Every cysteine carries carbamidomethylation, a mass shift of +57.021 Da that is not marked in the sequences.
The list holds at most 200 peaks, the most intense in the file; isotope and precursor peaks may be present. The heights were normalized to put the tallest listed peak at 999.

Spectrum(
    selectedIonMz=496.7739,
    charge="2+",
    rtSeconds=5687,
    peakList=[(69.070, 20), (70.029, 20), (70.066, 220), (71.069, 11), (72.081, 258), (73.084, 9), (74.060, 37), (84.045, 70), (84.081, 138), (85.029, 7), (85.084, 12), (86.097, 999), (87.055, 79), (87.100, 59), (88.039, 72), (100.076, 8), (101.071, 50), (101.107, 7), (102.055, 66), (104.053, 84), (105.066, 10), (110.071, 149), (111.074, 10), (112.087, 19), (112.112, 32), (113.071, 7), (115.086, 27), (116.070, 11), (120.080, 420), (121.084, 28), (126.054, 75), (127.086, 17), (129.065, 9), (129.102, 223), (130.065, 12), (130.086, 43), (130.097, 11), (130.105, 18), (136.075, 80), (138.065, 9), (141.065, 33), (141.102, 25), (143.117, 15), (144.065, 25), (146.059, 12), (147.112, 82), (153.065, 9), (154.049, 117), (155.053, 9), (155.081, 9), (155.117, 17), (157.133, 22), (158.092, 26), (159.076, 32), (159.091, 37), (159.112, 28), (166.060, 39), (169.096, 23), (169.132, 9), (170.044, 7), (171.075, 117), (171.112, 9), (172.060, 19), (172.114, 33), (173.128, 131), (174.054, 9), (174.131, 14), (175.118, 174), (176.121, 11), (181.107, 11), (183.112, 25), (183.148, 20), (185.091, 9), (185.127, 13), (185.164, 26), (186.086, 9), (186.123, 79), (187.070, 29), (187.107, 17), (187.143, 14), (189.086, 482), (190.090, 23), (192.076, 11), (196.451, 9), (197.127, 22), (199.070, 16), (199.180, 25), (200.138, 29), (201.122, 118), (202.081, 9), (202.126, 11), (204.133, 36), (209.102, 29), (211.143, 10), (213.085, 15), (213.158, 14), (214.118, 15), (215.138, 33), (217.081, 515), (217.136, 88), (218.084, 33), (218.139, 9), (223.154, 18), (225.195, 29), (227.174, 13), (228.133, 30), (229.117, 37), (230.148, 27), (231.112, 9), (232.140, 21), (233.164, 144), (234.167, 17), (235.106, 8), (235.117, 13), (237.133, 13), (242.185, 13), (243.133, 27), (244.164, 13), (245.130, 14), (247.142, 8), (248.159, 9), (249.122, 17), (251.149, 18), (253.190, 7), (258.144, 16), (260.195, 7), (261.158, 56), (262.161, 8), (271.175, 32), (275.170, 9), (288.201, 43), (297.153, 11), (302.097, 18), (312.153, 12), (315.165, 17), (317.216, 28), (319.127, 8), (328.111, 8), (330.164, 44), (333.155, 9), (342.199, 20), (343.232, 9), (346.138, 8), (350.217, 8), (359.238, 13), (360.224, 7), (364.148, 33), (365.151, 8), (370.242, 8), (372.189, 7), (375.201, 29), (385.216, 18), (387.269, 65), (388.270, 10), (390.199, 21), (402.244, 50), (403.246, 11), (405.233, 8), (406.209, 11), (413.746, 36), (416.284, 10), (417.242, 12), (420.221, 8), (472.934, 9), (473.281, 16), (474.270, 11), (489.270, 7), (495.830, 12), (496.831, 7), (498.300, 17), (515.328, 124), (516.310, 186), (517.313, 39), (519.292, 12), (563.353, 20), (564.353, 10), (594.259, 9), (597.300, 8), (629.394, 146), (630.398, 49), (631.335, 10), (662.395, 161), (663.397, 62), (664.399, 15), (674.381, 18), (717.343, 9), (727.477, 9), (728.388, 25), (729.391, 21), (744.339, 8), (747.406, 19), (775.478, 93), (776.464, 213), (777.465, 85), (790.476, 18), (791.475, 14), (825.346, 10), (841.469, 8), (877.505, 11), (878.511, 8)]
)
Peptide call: SEFLEVLR (0.99)
Modifications: none
Chemical formula: C45H73N11O14
Monoisotopic mass: 991.5338 Da
Backbone bonds with an ion: 6 of 7
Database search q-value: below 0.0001
Neutral mass: 991.533 Da
Order taken from the database: S1-E2
Assigned peaks: immonium V = 72.081, immonium V M+1 = 73.084, immonium E-H2O = 84.045, immonium L/I = 86.097, immonium L/I M+1 = 87.100, immonium E = 102.055, immonium R-NH3 = 112.087, immonium F = 120.080, immonium F M+1 = 121.084, y1-NH3 = 158.092, y1 = 175.118, y1 M+1 = 176.121, int. VL-CO = 185.164, a2 = 189.086, a2 M+1 = 190.090, b2-H2O = 199.070, int. EV-CO = 201.122, int. EV-CO M+1 = 202.126, int. VL = 213.158, int. LE-CO = 215.138, b2 = 217.081, b2 M+1 = 218.084, int. EV = 229.117, int. FL-CO = 233.164, int. FL-CO M+1 = 234.167, int. LE = 243.133, int. FL = 261.158, int. FL M+1 = 262.161, y2-NH3 = 271.175, y2 = 288.201, int. LEV = 342.199, b3-H2O = 346.138, b3 = 364.148, b3 M+1 = 365.151, y3-NH3 = 370.242, int. EFL-H2O = 372.189, y3 = 387.269, y3 M+1 = 388.270, int. EFL = 390.199, int. FLEV = 489.270, y4-H2O = 498.300, y4 = 516.310, y4 M+1 = 517.313, y5 = 629.394, y5 M+1 = 630.398, y6 = 776.464, y6 M+1 = 777.465
Another precursor seems to contribute: ADDLTKLPDVLER (3+), giving b2 = 187.070, b3 = 302.097, y3 = 417.242, y5 = 631.335, y6 = 728.388, y7 = 841.469

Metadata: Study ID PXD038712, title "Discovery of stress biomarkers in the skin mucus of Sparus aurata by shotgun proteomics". The origin of the sample is Sparus aurata. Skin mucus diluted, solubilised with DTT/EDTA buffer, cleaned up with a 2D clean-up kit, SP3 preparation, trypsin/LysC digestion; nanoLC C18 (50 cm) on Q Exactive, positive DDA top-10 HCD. The sample: material: skin mucus; treatment: hypoxia. Digestion: trypsin. For these measurements the instrument was Q Exactive.